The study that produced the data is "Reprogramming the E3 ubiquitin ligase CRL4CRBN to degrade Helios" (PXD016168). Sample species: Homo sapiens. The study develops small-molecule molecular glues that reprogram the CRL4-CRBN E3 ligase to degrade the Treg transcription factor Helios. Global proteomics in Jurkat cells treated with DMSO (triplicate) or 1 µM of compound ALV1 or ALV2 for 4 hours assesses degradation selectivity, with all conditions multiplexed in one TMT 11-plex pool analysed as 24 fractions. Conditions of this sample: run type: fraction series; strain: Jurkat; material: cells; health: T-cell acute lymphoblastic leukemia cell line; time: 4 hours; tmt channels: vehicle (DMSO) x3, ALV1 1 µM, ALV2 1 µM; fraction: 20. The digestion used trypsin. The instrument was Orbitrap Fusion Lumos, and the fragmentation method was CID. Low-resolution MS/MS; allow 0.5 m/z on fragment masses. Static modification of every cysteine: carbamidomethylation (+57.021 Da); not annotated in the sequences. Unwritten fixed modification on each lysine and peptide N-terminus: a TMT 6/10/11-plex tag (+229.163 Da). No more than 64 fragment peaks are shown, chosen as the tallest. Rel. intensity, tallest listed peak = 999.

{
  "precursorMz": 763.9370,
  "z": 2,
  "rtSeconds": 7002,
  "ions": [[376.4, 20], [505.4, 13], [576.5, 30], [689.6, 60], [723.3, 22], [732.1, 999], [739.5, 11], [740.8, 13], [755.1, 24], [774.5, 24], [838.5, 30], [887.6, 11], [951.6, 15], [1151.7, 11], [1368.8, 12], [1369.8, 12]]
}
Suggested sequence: FQAM[Oxidation]DISLK
ID confidence: good, 90%
Could also be: none in contention
Theoretical neutral mass: 1525.8580 Da
Cleavages seen: 4 of 8
Protein match: Cell division control protein 45 homolog (CDC45, O75419)
Location: 329-337
Order not fixed by the main ion series: F1-Q2, A3-M4, I6-L8
Peak annotations:
376.4,y(1)
689.6,y(4)
505.4,b(2)
723.3,b(4)
838.5,b(5)
1151.7,b(8)
755.1,p-H2O^2